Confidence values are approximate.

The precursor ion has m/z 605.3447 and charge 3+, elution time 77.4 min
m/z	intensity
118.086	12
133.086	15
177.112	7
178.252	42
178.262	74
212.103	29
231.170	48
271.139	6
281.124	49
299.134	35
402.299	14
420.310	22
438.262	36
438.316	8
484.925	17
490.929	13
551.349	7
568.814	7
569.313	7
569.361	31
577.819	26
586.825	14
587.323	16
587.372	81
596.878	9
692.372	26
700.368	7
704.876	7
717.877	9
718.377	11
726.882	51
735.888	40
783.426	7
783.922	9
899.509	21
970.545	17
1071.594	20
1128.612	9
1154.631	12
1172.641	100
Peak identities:
  118.086 y1 +V
  231.170 y2 +L
  899.509 b8
  970.545 b9 +A
  1071.594 b10 +T
  1172.641 b11 +T
  586.825 b11^2
  692.372 b13^2 +PN
  735.888 b14^2 +S
  1154.631 b11-H2O
  577.819 b11-H2O^2
  726.882 b14-H2O^2
  783.426 b15-H2O^2
  783.922 b15-NH3^2
  212.103 int PN
  281.124 int PSN-H2O
  299.134 int PSN
  587.323 b11^2 13C
What it could be:
#1 APSNLRFLATTPNSLLV | confident
Mods: none
Theoretical neutral mass: 1813.0098 Da
Precursor mass error: +1.4 ppm
Share of listed intensity explained: 55%
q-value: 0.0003
Protein's organism: Homo sapiens
Measured neutral mass: 1813.012 Da
Residues the ladder does not order: A1-L8, P12-N13

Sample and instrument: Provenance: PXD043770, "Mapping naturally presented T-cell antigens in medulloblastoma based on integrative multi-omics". Sample: Homo sapiens. Sample conditions: material: brain tumor tissue; clinical group: medulloblastoma; extract: HLA class II immunoprecipitation (Tü39 and L243). No protease was added before measurement. Mass spectrometer: Orbitrap Fusion Lumos. Fragmentation method: HCD.